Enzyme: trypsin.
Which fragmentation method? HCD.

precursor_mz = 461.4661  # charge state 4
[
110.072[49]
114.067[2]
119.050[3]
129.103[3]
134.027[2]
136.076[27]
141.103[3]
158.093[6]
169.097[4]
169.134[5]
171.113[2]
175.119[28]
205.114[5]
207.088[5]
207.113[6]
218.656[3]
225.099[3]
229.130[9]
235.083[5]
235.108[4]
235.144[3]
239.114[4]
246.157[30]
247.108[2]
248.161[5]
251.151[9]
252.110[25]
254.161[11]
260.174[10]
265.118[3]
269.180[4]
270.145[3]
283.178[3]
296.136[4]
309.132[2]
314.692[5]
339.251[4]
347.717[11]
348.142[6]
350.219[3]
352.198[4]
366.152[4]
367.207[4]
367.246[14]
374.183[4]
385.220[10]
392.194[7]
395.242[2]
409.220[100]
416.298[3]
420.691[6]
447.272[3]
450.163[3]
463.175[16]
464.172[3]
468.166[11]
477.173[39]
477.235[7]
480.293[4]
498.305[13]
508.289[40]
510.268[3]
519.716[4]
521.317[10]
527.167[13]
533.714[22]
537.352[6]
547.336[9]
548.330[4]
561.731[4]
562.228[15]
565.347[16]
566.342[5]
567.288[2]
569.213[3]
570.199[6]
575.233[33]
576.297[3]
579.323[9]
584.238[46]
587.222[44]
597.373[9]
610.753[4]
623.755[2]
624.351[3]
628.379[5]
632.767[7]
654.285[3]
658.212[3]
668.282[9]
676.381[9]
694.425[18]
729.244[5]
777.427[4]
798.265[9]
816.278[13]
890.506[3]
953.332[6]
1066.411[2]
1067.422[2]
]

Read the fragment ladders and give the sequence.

Precursor (4+) at m/z 461.4661: neutral mass 1841.835 Da.

Stepping through the y ions from the C-terminus, beginning from water plus a proton (19.018):
y1 175.119: +156.101 = R
y2 246.157: +71.038 = A
y3 409.220: +163.063 = Y
y4 508.289: +99.069 = V
y5 579.323: +71.034 = A
y6 676.381: +97.058 = P
y7 777.427: +101.046 = T
y8 890.506: +113.079 = L/I
Delta (MH+ - last y): 952.34 = a gap, not read here

The b ladder begins at 1.007 (a proton) and is read from the N-terminus:
b2 252.110: +251.103 = perhaps H + N (order unknown)
b4 527.167: +275.057 = perhaps C(+57.02) + D (order unknown)
b5 658.212: +131.045 = M
b6 729.244: +71.032 = A
b7 816.278: +87.034 = S
b8 953.332: +137.054 = H
b9 1066.411: +113.079 = L/I

So far the sequence reads [251.103][275.057]MASHLTPAVYAR, with masses in place of the unread parts. I and L are not distinguished.

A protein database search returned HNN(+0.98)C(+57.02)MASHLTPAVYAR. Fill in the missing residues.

HN weighs 251.102, for the gap of 251.103.
N(+0.98)C(+57.02) weighs 275.058, for the gap of 275.057.
Its calculated mass is 1841.830 Da, and the precursor gives 1841.835.

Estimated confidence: high
Fragment assignments:
110.072	immonium H
136.076	immonium Y
141.103	int PA-CO
158.093	y1-NH3
169.097	int PA
171.113	int AV
175.119	y1
205.114	y3²⁺
207.088	int SH-H2O
207.113	int YA-CO
225.099	int SH
229.130	y2-NH3
235.083	b2-NH3
235.108	int YA
246.157	y2
251.151	int HL
252.110	b2
270.145	int TPA
296.136	int ASH
352.198	int HLT
392.194	y3-NH3
409.220	y3
468.166	b8-H2O²⁺
477.173	b8²⁺
508.289	y4
527.167	b4
533.714	b9²⁺
575.233	b10-H2O²⁺
579.323	y5
584.238	b10²⁺
623.755	b11-H2O²⁺
632.767	b11²⁺
658.212	b5
668.282	b12²⁺
676.381	y6
729.244	b6
777.427	y7
798.265	b7-H2O
816.278	b7
890.506	y8
953.332	b8
1066.411	b9
1067.422	b9 M+1